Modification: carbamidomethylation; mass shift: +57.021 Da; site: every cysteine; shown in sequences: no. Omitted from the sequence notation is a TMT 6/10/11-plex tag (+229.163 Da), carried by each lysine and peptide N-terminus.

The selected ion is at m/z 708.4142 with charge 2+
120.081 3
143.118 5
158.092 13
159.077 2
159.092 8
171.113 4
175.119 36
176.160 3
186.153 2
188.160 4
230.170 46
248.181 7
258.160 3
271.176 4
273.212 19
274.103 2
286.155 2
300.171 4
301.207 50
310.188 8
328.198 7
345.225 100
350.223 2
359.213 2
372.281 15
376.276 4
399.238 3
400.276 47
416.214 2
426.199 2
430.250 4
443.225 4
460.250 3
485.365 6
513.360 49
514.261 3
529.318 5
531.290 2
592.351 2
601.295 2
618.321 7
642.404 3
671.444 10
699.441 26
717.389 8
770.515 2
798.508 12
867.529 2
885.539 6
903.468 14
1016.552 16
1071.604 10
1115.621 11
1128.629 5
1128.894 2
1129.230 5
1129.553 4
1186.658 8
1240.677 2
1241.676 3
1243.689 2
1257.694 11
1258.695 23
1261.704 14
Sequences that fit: {"AVLWVSADGLR": 0.99}
Monoisotopic mass: 1414.8135 Da; Precursor mass error: +0.2 ppm; Share of listed intensity explained: 81%; Bonds covered: 10 of 10; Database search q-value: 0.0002; Protein: Protein numb homolog (NUMB, P49757); Protein's organism: Homo sapiens; Observed mass: 1414.814 Da; Order not fixed by the main ion series: none
Fragment ions:
internal-GL-CO 143.118
y1-NH3 158.092
internal-SA 159.077
imm W 159.092
internal-GL 171.113
y1 175.119
whole tag 230.170
internal-WV-CO 258.160
y2-NH3 271.176
a1 273.212
internal-SAD 274.103
internal-WV 286.155
internal-LW 300.171
b1 301.207
y3-NH3 328.198
y3 345.225
a2 372.281
internal-VLW 399.238
b2 400.276
y4-NH3 443.225
y4 460.250
a3 485.365
b3 513.360
y5-NH3 514.261
y5 531.290
y6-NH3 601.295
y6 618.321
a4 671.444
b4 699.441
y7 717.389
a5 770.515
b5 798.508
b6-H2O 867.529
b6 885.539
y8 903.468
y9 1016.552
b8 1071.604
y10 1115.621
b9 1128.629

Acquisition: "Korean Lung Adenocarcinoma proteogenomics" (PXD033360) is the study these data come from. The sample analysed here came from Homo sapiens. Recorded for this sample: material: lung tissue; clinical group: never-smoker lung adenocarcinoma without EGFR or ALK alteration; extract: tryptic peptides, high-pH reversed-phase fraction, global proteome; fraction: 21. Enzyme: trypsin. The mass spectrometer used was Q Exactive, with HCD as the fragmentation method.